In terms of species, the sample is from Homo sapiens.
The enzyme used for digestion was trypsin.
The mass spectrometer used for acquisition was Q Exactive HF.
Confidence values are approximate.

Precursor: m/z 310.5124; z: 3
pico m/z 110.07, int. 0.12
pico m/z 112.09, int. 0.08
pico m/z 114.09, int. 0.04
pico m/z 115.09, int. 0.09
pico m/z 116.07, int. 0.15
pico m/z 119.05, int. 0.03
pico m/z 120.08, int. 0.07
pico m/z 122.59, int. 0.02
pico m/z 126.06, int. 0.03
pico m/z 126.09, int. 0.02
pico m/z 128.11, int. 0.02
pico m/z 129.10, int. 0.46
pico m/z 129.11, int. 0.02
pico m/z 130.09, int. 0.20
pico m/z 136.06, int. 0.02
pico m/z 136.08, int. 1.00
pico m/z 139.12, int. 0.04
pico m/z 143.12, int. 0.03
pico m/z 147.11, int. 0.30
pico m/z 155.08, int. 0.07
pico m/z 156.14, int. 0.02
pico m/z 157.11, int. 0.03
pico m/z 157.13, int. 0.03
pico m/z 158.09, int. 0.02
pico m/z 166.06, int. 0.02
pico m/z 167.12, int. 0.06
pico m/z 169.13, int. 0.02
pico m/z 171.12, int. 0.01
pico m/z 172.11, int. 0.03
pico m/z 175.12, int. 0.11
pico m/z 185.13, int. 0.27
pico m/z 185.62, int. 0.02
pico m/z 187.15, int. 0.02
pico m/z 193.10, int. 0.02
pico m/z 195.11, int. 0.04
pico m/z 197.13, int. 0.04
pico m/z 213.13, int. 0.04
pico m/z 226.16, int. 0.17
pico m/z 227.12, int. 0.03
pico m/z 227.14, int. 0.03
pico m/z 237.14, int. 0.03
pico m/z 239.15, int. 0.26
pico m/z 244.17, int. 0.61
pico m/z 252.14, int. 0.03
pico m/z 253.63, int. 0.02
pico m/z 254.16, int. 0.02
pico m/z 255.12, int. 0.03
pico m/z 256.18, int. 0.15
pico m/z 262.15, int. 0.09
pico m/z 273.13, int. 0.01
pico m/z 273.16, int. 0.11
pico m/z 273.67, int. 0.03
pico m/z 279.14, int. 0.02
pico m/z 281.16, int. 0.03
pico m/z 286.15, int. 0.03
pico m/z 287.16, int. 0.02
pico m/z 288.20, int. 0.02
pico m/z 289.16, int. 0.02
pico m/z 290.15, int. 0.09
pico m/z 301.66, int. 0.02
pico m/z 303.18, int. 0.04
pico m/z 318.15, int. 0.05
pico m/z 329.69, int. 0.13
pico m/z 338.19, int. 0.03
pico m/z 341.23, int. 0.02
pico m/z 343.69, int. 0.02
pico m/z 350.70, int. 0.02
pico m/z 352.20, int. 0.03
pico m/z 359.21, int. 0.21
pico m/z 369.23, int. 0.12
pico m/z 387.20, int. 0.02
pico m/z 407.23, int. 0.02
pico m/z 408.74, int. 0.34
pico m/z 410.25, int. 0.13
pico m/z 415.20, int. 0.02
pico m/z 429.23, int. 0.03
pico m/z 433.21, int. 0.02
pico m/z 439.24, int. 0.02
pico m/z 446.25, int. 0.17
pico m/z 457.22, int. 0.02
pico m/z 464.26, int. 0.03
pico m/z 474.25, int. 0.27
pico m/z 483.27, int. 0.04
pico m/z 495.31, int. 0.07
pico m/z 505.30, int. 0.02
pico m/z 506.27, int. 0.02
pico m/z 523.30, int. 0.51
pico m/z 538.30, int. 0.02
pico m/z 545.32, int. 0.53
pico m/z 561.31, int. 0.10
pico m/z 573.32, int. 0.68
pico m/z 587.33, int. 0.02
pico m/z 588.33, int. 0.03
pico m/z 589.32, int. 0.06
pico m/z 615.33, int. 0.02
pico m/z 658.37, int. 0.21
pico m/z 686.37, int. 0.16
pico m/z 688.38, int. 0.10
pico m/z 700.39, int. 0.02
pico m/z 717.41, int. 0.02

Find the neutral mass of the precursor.
928.515 Da; that is (m/z − 1.00728) times 3.

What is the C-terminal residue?
Lysine, K.

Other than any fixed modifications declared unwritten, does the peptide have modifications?
Yes. What should be reported: acetylation on the N-terminus.

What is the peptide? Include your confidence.
[+42.0106]-AVRPGYPK 85%

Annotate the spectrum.
imm R-NH3	112.09
y2^2+	122.59
y1-H2O	129.10
imm R	129.11
y1-NH3	130.09
imm Y	136.08
y1	147.11
int. PG	155.08
a2	185.13
b2-H2O	195.11
b2	213.13
y2-H2O	226.16
y2-NH3	227.14
y2	244.17
int. RP	254.16
int. VR	256.18
b5^2+	262.15
y5^2+	281.16
int. PGY	318.15
a3	341.23
b6^2+	343.69
y6-NH3^2+	350.70
b3-NH3	352.20
y6^2+	359.21
b3	369.23
y3	407.23
y7^2+	408.74
int. VRPG	410.25
y4	464.26
int. RPGY	474.25
a5	495.31
b5-H2O	505.30
b5-NH3	506.27
b5	523.30
y5	561.31
a6	658.37
b6	686.37
y6-NH3	700.39
y6	717.41

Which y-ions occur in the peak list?
y1, y2, y3, y4, y5, y6 and y7.

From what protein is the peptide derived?
Vitronectin (VTN, P04004), residues 187 to 194.